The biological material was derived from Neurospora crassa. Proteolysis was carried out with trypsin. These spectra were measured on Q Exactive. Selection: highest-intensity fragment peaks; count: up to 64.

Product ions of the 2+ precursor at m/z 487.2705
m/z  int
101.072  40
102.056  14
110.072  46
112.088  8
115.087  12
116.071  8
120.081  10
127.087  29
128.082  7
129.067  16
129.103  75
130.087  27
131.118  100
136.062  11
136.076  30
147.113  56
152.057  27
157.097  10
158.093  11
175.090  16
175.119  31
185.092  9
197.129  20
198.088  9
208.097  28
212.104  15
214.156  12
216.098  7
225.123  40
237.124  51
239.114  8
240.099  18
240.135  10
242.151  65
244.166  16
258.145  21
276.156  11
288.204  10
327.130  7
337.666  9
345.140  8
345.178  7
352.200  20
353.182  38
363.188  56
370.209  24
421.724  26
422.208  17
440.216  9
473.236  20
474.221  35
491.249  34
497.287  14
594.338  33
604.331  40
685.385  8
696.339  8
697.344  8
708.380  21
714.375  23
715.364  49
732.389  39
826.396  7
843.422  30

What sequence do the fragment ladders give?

Neutral precursor mass: 972.526 Da, from m/z 487.2705 at charge 2+.

y series read C-terminus first; origin at water plus a proton (19.018):
y1 147.113: +128.095 = K
y2 276.156: +129.043 = E
y3 363.188: +87.032 = S
y4 491.249: +128.061 = Q
y5 604.331: +113.082 = L/I
y6 732.389: +128.058 = Q
From the last y ion to the whole peptide (MH+): 241.14 = maybe L/I + Q; order not shown

Start at 1.007 (a proton) and follow the b series from the N-terminus:
b2 242.151: +241.144 = maybe L/I + Q; order not shown
b3 370.209: +128.058 = Q

Sequence with mass gaps: <gap 241.144>QLQSEK. Mass does not tell L from I, so L stands for either.

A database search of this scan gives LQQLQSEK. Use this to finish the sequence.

The gap of 241.144 is LQ, calculated 241.143.
Peptide mass: 972.524 Da (calculated).

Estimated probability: 0.99
Explained peaks:
- y1-H2O, 129.103
- b2, 242.151
- y3, 363.188
- y1, 147.113
- y4-H2O^2, 237.124
- y6-NH3, 715.364
- Imm-Q, 101.072
- y5, 604.331
- b2-NH3, 225.123
- y6, 732.389
- b3-NH3, 353.182
- y4-NH3, 474.221
- y4, 491.249
- y7-NH3, 843.422
- y1-NH3, 130.087
- y7-H2O^2, 421.724
- b3, 370.209
- y6-H2O, 714.375
- y2-H2O, 258.145
- b3-H2O, 352.200
- y4-H2O, 473.236
- Imm-E, 102.056
- a2, 214.156
- y2, 276.156
- internal QS-H2O, 198.088
- internal QSE, 345.140
- internal QSE-H2O, 327.130
- y3-H2O, 345.178
- internal QS, 216.098